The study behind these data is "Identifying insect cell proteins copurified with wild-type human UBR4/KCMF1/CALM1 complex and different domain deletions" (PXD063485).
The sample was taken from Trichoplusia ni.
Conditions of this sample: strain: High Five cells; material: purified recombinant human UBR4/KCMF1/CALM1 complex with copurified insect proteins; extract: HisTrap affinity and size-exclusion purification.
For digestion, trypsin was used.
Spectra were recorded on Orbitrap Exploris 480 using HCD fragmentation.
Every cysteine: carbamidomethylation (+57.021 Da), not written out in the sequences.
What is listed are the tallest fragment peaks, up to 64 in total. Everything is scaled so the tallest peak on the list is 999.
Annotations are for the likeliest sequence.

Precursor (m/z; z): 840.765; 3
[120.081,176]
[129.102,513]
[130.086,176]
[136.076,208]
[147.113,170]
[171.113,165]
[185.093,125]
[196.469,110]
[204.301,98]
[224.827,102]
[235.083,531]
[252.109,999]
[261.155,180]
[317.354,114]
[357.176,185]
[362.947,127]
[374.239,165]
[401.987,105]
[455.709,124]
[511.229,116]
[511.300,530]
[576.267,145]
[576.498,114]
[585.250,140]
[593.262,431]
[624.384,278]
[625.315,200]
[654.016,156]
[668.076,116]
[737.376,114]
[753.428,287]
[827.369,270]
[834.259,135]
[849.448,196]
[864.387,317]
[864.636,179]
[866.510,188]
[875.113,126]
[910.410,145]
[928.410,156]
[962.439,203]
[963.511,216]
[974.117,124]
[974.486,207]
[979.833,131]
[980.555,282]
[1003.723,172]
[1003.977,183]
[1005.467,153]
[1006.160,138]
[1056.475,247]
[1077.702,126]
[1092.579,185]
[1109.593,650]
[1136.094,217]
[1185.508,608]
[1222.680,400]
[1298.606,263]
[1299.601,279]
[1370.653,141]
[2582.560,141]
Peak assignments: 129.10 is y1-H2O, 130.09 is y1-NH3, 136.08 is immonium Y, 147.11 is y1, 235.08 is b2-NH3, 252.11 is b2, 261.16 is y2, 357.18 is internal-IEN, 374.24 is y3, 455.71 is b8-H2O 2+, 511.30 is y4, 576.27 is internal-PLYSD, 593.26 is b10 2+, 624.38 is y5, 625.32 is b5, 753.43 is y6, 827.37 is b7, 866.51 is y7, 910.41 is b8-H2O, 928.41 is b8, 980.56 is y8, 1056.48 is b9, 1092.58 is y9-NH3, 1109.59 is y9, 1185.51 is b10, 1222.68 is y10, 1298.61 is b11, 1299.60 is b11 isotope
Candidate: NHPLYSDTQELIENIEIHLNK
How sure: confident
Calculated monoisotopic mass: 2519.2656 Da | Intensity explained: 64% | Bond coverage: 16 of 20 | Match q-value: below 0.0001 | Species: Trichoplusia ni | Residues whose order the peaks leave open: N1-H2, P3-Y5, S6-D7